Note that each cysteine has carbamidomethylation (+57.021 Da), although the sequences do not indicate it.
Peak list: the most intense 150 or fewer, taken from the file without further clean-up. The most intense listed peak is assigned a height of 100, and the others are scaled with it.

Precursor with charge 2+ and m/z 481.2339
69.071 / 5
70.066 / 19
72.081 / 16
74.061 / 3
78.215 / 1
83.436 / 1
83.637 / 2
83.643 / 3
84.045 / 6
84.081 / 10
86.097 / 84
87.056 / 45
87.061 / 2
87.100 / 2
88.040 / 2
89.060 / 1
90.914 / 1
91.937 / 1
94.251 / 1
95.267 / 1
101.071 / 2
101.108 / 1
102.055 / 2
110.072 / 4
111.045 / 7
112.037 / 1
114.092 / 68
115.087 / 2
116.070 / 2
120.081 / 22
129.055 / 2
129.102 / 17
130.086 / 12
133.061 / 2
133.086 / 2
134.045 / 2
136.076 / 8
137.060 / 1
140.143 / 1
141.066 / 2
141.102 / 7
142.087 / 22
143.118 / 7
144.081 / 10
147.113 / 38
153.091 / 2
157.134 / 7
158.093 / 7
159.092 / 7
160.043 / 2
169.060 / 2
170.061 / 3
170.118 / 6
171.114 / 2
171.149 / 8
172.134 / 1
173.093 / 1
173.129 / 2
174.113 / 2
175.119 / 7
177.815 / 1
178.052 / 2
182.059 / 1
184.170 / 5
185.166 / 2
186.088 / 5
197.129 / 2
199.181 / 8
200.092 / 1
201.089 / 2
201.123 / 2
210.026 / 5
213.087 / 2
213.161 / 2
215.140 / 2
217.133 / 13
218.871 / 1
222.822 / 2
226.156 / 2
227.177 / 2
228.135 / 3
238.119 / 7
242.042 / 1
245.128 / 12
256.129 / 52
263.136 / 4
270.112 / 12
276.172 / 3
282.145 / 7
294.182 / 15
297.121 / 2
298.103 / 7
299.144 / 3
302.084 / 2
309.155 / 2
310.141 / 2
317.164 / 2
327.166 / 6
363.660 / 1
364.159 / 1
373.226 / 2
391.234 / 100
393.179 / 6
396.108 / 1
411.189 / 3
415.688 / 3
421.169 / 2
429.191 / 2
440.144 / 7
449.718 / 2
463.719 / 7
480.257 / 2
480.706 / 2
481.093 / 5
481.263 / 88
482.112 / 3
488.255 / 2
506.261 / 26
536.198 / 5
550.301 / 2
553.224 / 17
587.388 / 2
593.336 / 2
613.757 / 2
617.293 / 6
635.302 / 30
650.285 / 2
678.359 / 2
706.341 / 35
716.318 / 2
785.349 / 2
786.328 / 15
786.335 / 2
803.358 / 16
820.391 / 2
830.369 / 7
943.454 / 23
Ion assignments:
Imm-P	70.066
Imm-E-H2O	84.045
Imm-K-NH3	84.081
Imm-L/I	86.097
Imm-N	87.056
Imm-L/I iso1	87.100
Imm-D	88.040
Imm-K	101.108
Imm-E	102.055
a1	114.092
Imm-F	120.081
y1-H2O	129.102
y1-NH3	130.086
b1	142.087
y1	147.113
internal NA-CO	158.093
internal AE-CO	173.093
internal NA	186.088
internal AE	201.089
internal DP	213.087
internal PF-CO	217.133
a2	228.135
b2-H2O	238.119
internal PF	245.128
b2	256.129
y2-H2O	276.172
y2	294.182
b3-H2O	309.155
b3-NH3	310.141
b3	327.166
y3-H2O	373.226
y3	391.234
y4-H2O	488.255
y4	506.261
b5-H2O	553.224
y5-H2O	617.293
y5	635.302
y6	706.341
y7-NH3	803.358
y7	820.391
Ranking:
1) [Formyl]-INAEDPFK	85%
Modifications: formylation on the N-terminus
Elemental formula: C43H64N10O15
Monoisotopic mass: 960.4553 Da
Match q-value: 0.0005
Precursor neutral mass: 960.453 Da

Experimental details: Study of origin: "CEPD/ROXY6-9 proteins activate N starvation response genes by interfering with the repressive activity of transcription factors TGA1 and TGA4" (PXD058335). The sample is from Arabidopsis thaliana. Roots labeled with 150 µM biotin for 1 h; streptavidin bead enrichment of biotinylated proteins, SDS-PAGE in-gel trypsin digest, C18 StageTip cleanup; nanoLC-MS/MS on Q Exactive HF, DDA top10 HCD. The peptides come from proteins digested with trypsin. Acquisition was done on Q Exactive HF. Charge deconvolution was applied to those fragments whose charge was readable.